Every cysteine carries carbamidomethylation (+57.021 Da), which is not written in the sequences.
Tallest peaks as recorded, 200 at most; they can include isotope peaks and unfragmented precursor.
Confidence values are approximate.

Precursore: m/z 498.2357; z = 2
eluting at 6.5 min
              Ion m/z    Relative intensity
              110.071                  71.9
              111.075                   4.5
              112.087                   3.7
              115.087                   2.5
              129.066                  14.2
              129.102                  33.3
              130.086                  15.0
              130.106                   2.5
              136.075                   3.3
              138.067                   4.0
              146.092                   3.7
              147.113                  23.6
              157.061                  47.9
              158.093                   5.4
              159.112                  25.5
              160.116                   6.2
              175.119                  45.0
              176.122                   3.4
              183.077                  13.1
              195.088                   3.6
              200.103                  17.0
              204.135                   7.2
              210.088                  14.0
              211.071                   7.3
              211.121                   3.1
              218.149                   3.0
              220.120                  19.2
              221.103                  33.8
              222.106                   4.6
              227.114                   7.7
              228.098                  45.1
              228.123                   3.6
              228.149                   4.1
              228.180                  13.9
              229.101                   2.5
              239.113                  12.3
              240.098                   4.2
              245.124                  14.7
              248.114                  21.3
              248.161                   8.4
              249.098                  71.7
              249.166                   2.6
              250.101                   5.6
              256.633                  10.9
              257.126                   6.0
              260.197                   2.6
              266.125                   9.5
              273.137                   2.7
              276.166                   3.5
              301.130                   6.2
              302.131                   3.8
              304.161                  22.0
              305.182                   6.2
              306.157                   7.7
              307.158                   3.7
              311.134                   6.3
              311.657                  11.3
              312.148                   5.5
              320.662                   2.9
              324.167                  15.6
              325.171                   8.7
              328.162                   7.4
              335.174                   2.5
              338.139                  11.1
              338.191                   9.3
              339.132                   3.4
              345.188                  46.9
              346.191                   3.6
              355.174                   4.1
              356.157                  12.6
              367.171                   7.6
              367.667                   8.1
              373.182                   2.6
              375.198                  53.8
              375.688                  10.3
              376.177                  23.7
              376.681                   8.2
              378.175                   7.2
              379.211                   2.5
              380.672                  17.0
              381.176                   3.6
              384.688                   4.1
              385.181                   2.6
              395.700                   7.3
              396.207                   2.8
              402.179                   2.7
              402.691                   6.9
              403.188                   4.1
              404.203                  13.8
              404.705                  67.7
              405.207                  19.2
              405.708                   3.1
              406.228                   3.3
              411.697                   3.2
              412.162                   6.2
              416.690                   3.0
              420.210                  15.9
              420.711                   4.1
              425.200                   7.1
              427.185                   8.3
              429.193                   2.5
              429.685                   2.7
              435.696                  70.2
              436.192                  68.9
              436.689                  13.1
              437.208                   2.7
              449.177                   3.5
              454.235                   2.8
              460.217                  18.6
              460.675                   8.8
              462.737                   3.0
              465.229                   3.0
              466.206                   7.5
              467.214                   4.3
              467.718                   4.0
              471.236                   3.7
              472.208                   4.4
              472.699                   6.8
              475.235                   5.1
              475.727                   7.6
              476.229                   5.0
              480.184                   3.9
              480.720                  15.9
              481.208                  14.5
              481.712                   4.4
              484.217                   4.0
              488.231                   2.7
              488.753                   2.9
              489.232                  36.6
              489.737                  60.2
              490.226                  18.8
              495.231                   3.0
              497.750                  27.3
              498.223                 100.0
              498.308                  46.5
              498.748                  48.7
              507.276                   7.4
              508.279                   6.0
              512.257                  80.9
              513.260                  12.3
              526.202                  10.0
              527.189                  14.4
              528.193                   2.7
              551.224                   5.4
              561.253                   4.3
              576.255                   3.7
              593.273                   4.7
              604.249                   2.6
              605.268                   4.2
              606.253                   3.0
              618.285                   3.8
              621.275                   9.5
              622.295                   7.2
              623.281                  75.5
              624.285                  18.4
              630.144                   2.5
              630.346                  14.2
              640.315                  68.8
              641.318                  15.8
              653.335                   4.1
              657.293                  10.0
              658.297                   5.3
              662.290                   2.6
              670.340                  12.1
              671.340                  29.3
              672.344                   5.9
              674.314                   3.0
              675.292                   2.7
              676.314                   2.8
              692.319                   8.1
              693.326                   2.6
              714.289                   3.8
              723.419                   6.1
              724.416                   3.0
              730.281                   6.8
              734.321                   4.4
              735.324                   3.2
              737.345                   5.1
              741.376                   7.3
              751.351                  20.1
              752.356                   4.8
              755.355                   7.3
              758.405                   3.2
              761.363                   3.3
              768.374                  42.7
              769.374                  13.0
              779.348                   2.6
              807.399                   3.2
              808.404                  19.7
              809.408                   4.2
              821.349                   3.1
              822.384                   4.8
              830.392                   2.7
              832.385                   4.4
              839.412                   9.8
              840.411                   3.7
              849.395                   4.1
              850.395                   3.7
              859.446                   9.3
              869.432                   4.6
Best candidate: (+27.99)-QAQQHAER (90%)
Modified residues: formylation on the N-terminus
Theoretical neutral mass: 994.4581 Da
Matched intensity: 33%
Species: Equus caballus
Observed mass: 994.457 Da
Explained peaks:
175.119	y1
304.161	y2
375.198	y3
512.257	y4
256.633	y4²⁺
640.315	y5
320.662	y5²⁺
768.374	y6
384.688	y6²⁺
839.412	y7
420.210	y7²⁺
157.061	b1
228.098	b2
356.157	b3
484.217	b4
621.275	b5
821.349	b7
158.093	y1-NH3
495.231	y4-NH3
311.657	y5-H2O²⁺
312.148	y5-NH3²⁺
751.351	y6-NH3
375.688	y6-H2O²⁺
376.177	y6-NH3²⁺
822.384	y7-NH3
411.697	y7-NH3²⁺
210.088	b2-H2O
211.071	b2-NH3
339.132	b3-NH3
466.206	b4-H2O
604.249	b5-NH3
402.179	b7-H2O²⁺
129.066	a1
200.103	a2
328.162	a3
489.232	prec-H2O²⁺
257.126	int. QQ
266.125	int. QH
110.071	immonium H
112.087	immonium R-NH3
111.075	immonium H M+1
176.122	y1 M+1
376.681	y6-NH3²⁺ M+1
420.711	y7²⁺ M+1
513.260	y4 M+1
641.318	y5 M+1
752.356	y6-NH3 M+1
769.374	y6 M+1
840.411	y7 M+1

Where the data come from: organism=Equus caballus. Conditions of this sample: material: spermatozoa (semen pellet). The digest was prepared with trypsin. MS/MS on Q Exactive HF, fragmentation by HCD.